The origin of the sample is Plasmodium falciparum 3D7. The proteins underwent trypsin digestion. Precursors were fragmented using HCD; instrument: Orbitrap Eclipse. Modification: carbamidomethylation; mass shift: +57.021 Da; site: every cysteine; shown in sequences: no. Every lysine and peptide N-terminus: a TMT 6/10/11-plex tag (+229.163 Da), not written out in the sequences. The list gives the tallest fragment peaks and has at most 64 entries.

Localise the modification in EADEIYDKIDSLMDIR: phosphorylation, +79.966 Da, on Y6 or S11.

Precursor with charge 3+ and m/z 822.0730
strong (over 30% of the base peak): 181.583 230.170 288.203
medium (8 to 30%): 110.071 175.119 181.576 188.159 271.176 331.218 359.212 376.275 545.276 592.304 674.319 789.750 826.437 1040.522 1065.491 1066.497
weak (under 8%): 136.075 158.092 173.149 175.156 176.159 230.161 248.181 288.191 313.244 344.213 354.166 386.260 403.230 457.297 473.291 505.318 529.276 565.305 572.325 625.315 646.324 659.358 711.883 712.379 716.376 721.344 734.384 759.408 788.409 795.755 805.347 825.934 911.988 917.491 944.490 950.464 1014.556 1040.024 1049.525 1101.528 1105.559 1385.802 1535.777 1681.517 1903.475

Site assignment: S11 (EADEIYDKIDS[+79.9663]LMDIR). What is seen for b8(2+) at 711.883, b10(2+) at 825.934 and b7 at 1065.491 fits S11 and does not fit Y6.

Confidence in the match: 0.99
Peaks accounted for:
ion	m/z
y1	175.119
y2	288.203
y3	403.230
b1	359.212
b3	545.276
b4	674.319
b6	950.464
b7	1065.491
b8(2+)	711.883
b10(2+)	825.934
y1-NH3	158.092
y2-NH3	271.176
y6-H3PO4	716.376
y8-H3PO4	944.490
b14-H3PO4(2+)	1040.024
a1	331.218
a4	646.324
imm(Y)	136.075
tag ion	230.170
b8(2+) M+1	712.379
b10(2+) M+1	826.437
b14-H3PO4(2+) M+1	1040.522
b7 M+1	1066.497